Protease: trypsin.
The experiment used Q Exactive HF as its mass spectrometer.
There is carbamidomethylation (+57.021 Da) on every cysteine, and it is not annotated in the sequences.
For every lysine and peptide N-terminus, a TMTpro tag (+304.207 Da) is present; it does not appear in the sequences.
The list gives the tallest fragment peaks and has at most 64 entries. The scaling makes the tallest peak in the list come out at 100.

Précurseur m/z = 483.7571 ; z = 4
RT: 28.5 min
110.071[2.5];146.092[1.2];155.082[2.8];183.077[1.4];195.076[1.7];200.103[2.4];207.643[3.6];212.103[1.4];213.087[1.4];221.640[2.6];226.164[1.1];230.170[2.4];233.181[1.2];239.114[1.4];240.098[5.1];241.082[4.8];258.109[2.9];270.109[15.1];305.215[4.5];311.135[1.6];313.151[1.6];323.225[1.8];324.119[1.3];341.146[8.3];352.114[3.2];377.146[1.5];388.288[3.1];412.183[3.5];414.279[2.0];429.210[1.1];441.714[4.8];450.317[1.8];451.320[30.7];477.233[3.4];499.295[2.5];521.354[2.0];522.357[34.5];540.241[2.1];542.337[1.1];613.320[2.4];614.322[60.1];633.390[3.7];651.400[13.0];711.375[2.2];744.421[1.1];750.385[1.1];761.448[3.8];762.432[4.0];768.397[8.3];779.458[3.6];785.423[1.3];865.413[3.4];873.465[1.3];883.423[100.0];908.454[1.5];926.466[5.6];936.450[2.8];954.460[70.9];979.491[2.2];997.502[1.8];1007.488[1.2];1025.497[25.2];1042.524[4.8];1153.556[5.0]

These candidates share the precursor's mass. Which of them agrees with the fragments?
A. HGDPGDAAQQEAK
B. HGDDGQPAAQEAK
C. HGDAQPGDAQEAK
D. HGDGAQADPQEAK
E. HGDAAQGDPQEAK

Answer: A

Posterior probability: 0.99
Peak labels:
110.071	immonium H
155.082	internal-PG
200.103	internal-AQ
213.087	internal-DP
221.640	b(1)++
226.164	y(1)++
240.098	internal-QE-H2O
258.109	internal-QE
270.109	internal-GDP
305.215	cleaved tag
341.146	internal-PGDA
412.183	internal-PGDAA
414.279	a(1)
451.320	y(1)
499.295	b(2)
522.357	y(2)
540.241	internal-PGDAAQ
614.322	b(3)
633.390	y(3)-H2O
651.400	y(3)
711.375	b(4)
750.385	b(5)-H2O
761.448	y(4)-H2O
762.432	y(4)-NH3
768.397	b(5)
779.458	y(4)
865.413	b(6)-H2O
883.423	b(6)
926.466	a(7)
936.450	b(7)-H2O
954.460	b(7)
997.502	a(8)
1007.488	b(8)-H2O
1025.497	b(8)
1153.556	b(9)